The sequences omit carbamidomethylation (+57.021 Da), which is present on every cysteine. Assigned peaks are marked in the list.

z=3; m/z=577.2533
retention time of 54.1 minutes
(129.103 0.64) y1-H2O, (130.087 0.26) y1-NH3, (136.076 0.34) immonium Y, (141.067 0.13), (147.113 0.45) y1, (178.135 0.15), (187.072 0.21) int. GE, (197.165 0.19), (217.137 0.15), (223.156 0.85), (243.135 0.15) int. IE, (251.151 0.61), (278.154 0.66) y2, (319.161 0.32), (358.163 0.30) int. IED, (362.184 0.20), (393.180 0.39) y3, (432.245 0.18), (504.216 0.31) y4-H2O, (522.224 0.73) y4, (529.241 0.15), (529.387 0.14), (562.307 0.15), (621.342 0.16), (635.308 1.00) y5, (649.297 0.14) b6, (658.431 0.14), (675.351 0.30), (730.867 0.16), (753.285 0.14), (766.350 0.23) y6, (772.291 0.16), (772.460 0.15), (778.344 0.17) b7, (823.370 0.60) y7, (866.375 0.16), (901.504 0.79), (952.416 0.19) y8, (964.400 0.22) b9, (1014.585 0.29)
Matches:
* NDKYAGEEGMIEDMK (0.99)
Calculated monoisotopic mass: 1728.7335 Da
Precursor error: +2.6 ppm
Backbone bonds with an ion: 9 of 14
Protein match: Protein polybromo-1 (PBRM1, Q86U86)
Residues: 577-591
Taxon: Homo sapiens
Stretches of unproven order: N1-G6
Likely also present: HIEIQVLGDK, 2+, precursor 576.33. Ions: b2 251.151, y3 319.161, y4 432.245, y7 772.460, y8 901.504, y9 1014.585

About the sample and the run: The specimen is from Homo sapiens. Sample conditions: method: label-free. The peptides come from proteins digested with trypsin. MS/MS fragmentation: HCD.